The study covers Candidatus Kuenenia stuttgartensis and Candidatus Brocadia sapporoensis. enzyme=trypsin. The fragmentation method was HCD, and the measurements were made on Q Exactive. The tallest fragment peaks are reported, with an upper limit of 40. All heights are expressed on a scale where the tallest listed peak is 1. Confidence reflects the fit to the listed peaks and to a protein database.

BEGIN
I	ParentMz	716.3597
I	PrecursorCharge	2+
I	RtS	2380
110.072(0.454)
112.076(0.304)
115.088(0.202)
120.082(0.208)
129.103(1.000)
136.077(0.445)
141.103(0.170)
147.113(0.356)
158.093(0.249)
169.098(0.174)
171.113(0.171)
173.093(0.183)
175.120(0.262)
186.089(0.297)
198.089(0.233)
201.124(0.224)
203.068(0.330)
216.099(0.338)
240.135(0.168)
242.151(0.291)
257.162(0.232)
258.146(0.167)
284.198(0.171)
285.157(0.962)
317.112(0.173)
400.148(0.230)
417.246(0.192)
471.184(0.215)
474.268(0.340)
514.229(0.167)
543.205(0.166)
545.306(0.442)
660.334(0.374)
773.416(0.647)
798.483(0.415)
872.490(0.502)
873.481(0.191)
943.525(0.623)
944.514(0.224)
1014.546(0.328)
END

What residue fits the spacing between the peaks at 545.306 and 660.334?
For a gap of 115.028, the match is aspartate (D), with residue mass 115.027.

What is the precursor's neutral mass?
1430.705 Da; that is (m/z − 1.00728) times 2.

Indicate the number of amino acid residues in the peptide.
It contains 15 residues.

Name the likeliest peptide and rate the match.
* SDNTAAVIDAGGNVK (very high)

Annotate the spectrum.
129.103 -> y1-H2O; 773.416 -> y8; 943.525 -> y10; 872.490 -> y9; 545.306 -> y6; 660.334 -> y7; 147.113 -> y1; 474.268 -> y5; 203.068 -> b2; 1014.546 -> y11; 186.089 -> AGG internal; 242.151 -> AAV internal; 400.148 -> b4-H2O; 471.184 -> b5-H2O; 417.246 -> y4; 317.112 -> b3; 284.198 -> AVI internal; 543.205 -> b6-NH3

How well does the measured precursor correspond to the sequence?
The m/z calculates to 716.3573, so the error is +3.3 ppm.

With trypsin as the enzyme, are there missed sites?
None.

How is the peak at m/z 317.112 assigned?
m/z 317.112, ion b3, the first 3 residues (SDN), charge 1+.